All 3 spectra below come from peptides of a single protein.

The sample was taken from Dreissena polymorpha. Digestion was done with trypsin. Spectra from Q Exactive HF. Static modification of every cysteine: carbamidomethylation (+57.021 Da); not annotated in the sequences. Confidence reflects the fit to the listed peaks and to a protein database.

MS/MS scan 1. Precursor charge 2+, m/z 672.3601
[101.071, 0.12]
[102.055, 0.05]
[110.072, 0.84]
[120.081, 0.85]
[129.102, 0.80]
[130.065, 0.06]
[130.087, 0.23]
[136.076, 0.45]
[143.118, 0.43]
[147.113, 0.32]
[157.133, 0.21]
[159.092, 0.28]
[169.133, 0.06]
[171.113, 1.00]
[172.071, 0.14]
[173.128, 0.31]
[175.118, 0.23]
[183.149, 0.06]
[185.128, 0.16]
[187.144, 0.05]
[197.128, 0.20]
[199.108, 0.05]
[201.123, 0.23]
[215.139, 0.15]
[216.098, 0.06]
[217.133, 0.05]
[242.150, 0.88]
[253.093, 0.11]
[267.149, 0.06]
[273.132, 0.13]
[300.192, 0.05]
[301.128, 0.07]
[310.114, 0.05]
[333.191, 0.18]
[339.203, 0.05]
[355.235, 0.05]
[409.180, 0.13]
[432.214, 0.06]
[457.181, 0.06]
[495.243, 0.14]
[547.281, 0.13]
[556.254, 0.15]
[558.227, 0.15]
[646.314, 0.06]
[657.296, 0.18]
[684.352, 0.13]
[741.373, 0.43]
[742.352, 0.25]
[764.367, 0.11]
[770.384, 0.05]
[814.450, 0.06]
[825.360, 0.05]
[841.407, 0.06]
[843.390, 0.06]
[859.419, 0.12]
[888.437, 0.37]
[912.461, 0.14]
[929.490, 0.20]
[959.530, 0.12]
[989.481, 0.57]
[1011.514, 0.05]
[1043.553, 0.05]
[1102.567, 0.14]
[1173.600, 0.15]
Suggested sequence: VAALTFGHDVWK
ID confidence: 99%
Fragment ions: [(110.072, "imm H"), (120.081, "imm F"), (129.102, "y1-H2O"), (130.087, "y1-NH3"), (143.118, "a2"), (147.113, "y1"), (157.133, "AL-CO internal"), (159.092, "imm W"), (171.113, "b2"), (185.128, "AL internal"), (187.144, "LT-CO internal"), (197.128, "LT-H2O internal"), (215.139, "LT internal"), (242.150, "b3"), (253.093, "HD internal"), (310.114, "GHD internal"), (333.191, "y2"), (355.235, "b4"), (409.180, "GHDV internal"), (457.181, "FGHD internal"), (495.243, "y8++"), (547.281, "y4"), (684.352, "y5"), (741.373, "y6"), (888.437, "y7"), (912.461, "b9"), (989.481, "y8"), (1011.514, "b10"), (1102.567, "y9"), (1173.600, "y10")]

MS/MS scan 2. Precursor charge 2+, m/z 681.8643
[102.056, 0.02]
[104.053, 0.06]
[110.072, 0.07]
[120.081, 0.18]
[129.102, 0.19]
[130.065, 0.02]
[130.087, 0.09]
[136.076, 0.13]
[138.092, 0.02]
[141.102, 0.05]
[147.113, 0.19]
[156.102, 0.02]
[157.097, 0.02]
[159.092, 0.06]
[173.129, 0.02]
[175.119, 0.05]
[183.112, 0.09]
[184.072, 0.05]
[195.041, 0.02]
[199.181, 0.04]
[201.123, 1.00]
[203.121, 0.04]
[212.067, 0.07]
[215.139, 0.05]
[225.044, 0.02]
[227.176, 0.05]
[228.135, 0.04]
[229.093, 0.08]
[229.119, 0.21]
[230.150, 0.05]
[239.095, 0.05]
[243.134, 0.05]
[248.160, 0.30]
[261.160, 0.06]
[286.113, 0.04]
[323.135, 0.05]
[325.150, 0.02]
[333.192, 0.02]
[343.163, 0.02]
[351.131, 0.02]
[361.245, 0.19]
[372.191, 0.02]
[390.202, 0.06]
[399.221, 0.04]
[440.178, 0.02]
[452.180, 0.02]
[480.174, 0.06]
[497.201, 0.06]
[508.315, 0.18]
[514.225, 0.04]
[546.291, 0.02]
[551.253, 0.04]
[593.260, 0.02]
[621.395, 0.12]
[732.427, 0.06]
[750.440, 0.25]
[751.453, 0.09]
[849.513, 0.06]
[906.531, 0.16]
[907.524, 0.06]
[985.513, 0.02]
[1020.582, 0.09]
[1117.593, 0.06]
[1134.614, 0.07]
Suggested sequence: DLNNGVELFLTK
ID confidence: 99%
Fragment ions: [(102.056, "imm E"), (120.081, "imm F"), (129.102, "y1-H2O"), (130.087, "y1-NH3"), (147.113, "y1"), (157.097, "GV internal"), (201.123, "a2"), (215.139, "LT internal"), (228.135, "LN internal"), (229.093, "NN internal"), (229.119, "b2"), (230.150, "y2-H2O"), (243.134, "EL internal"), (248.160, "y2"), (261.160, "LF internal"), (286.113, "NNG internal"), (325.150, "b3-H2O"), (343.163, "b3"), (361.245, "y3"), (372.191, "ELF-H2O internal"), (390.202, "ELF internal"), (399.221, "GVEL internal"), (440.178, "b4-NH3"), (497.201, "b5-NH3"), (508.315, "y4"), (514.225, "b5"), (621.395, "y5"), (732.427, "y6-H2O"), (750.440, "y6"), (849.513, "y7"), (906.531, "y8"), (1020.582, "y9"), (1117.593, "y10-NH3"), (1134.614, "y10")]

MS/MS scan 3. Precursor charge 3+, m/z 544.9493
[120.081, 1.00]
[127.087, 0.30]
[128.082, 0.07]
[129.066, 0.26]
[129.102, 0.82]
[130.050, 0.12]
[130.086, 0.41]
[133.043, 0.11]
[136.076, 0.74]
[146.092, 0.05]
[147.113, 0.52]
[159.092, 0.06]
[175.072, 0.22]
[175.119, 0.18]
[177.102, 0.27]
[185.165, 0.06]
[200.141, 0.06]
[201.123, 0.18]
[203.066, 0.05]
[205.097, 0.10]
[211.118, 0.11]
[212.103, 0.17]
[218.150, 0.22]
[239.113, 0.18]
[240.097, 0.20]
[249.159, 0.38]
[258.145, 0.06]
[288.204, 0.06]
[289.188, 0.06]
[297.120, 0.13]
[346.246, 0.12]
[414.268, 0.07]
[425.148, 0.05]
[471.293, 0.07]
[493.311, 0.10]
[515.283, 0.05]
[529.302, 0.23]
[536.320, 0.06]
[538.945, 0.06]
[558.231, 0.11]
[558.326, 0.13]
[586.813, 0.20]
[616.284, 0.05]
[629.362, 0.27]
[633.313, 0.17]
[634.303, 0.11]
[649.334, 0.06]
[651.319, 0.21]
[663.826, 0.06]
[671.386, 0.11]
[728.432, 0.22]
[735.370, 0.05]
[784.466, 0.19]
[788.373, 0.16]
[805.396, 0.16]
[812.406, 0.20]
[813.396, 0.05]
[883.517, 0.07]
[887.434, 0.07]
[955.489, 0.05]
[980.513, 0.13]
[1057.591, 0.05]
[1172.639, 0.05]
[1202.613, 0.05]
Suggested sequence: QQGFDSSVIRPEAAK
ID confidence: 99%
Fragment ions: [(120.081, "imm F"), (129.102, "y1-H2O"), (130.086, "y1-NH3"), (147.113, "y1"), (200.141, "y2-H2O"), (201.123, "y2-NH3"), (218.150, "y2"), (239.113, "b2-H2O"), (240.097, "b2-NH3"), (258.145, "y5++"), (289.188, "y3"), (297.120, "b3-NH3"), (515.283, "y5"), (529.302, "y10++"), (538.945, "precursor-H2O+++"), (558.231, "b5-H2O"), (586.813, "y11++"), (663.826, "b12-H2O++"), (671.386, "y6"), (784.466, "y7"), (1057.591, "y10"), (1172.639, "y11")]

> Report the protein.
VWFA domain-containing protein (DPMN_110612, A0A9D4KCQ4).

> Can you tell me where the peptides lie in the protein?
VAALTFGHDVWK (68-79), QQGFDSSVIRPEAAK (332-346), DLNNGVELFLTK (602-613).

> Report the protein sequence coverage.
Residues covered: 39; residues in the protein: 633; coverage: 6%.